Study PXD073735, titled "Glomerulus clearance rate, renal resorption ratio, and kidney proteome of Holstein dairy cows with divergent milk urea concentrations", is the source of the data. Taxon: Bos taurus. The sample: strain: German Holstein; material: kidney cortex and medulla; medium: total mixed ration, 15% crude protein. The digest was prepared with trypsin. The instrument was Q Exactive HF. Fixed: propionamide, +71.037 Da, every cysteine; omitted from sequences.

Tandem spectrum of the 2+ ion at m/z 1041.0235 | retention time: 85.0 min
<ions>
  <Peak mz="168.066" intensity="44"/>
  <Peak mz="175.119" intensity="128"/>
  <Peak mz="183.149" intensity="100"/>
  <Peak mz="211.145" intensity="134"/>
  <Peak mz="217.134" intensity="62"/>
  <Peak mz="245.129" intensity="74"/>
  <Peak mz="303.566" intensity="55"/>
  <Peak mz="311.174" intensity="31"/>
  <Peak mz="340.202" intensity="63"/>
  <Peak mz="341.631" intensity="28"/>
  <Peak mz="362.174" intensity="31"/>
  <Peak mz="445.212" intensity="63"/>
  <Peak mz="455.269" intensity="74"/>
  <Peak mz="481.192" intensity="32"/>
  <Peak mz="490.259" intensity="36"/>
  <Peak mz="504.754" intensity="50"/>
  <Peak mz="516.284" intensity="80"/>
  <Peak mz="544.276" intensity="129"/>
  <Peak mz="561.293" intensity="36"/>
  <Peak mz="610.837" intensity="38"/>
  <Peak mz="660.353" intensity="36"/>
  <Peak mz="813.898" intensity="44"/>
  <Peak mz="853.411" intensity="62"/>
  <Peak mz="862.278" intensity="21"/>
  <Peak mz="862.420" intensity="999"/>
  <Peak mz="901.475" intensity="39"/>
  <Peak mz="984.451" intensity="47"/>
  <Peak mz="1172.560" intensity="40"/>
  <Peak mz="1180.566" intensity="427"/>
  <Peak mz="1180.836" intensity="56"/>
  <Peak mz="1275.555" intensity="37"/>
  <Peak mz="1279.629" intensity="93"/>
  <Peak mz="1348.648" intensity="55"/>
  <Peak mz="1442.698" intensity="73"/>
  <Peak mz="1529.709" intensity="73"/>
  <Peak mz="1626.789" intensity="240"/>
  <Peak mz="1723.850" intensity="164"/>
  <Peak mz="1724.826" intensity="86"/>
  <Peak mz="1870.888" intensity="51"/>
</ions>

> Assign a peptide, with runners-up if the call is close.
LPFPPSYVPVMFSELSDR
Est. probability: 0.99

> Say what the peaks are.
y1 at 175.12 | a2 at 183.15 | b2 at 211.15 | internal PF-CO at 217.13 | internal PF at 245.13 | b3-H2O at 340.20 | internal PPSY at 445.21 | b4 at 455.27 | y4 at 490.26 | internal PPSYV at 544.28 | y14++ at 813.90 | y7 at 853.41 | y15++ at 862.42 | b8 at 901.48 | y8 at 984.45 | y10 at 1180.57 | y11 at 1279.63 | y12 at 1442.70 | y13 at 1529.71 | y14 at 1626.79 | y15 at 1723.85 | y16 at 1870.89